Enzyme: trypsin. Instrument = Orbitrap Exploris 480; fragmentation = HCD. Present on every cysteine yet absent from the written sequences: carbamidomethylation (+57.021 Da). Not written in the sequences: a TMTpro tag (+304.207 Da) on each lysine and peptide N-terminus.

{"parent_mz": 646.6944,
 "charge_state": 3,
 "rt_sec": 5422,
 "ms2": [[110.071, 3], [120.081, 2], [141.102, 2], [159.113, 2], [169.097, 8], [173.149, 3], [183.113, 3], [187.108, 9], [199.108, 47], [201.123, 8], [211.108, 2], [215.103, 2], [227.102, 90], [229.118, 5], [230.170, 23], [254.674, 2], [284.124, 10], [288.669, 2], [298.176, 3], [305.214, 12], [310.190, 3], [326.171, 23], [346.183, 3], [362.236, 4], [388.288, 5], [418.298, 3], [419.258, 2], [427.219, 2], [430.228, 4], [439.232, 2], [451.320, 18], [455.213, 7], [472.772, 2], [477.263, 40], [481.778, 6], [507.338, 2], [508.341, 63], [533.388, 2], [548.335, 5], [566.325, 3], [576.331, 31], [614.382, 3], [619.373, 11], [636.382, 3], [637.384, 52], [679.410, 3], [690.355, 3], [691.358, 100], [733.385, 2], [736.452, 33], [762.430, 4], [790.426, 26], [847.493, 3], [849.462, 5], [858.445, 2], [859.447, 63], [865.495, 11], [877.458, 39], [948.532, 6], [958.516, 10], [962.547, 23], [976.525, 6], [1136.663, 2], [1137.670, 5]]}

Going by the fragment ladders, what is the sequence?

Converting the precursor at m/z 646.6944 (3+) to neutral mass gives 1937.061 Da.

y ladder (C-terminus first), start = water + proton (19.018):
y1 451.320: +432.302 = K(+304.21)
y2 508.341: +57.021 = G
y3 637.384: +129.043 = E
y4 736.452: +99.068 = V
y5 865.495: +129.043 = E
y6 962.547: +97.052 = P
MH+ exceeds the last y ion by 975.52, corresponding to residues left unassigned

Starting from a proton (1.007), the b series reads from the N-terminus:
b1 362.236: +361.229 = G with the terminal +304.21
b2 477.263: +115.027 = D
b3 576.331: +99.068 = V
b4 691.358: +115.027 = D
b5 790.426: +99.068 = V
b6 877.458: +87.032 = S
b7 976.525: +99.067 = V

Spectrum assigned to GDVDVSVPEVEGK (calc. 1937.060 Da).

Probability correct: 99%
Matched peaks:
y1 451.320
y2 508.341
y2++ 254.674
y3 637.384
y4 736.452
y5 865.495
y6 962.547
y6++ 481.778
b1 362.236
b2 477.263
b3 576.331
b4 691.358
b5 790.426
b6 877.458
b7 976.525
y3-H2O 619.373
y3-H2O++ 310.190
y6-H2O++ 472.772
b6-H2O 859.447
b7-H2O 958.516
a3 548.335
a5 762.430
a6 849.462
a7 948.532
internal VS-CO 159.113
internal VS-H2O 169.097
internal VS 187.108
internal PE-CO 199.108
internal EV-CO 201.123
internal EV-H2O 211.108
internal DV 215.103
internal PE 227.102
internal EV 229.118
internal VPE 326.171
internal PEVE 455.213
whole tag 305.214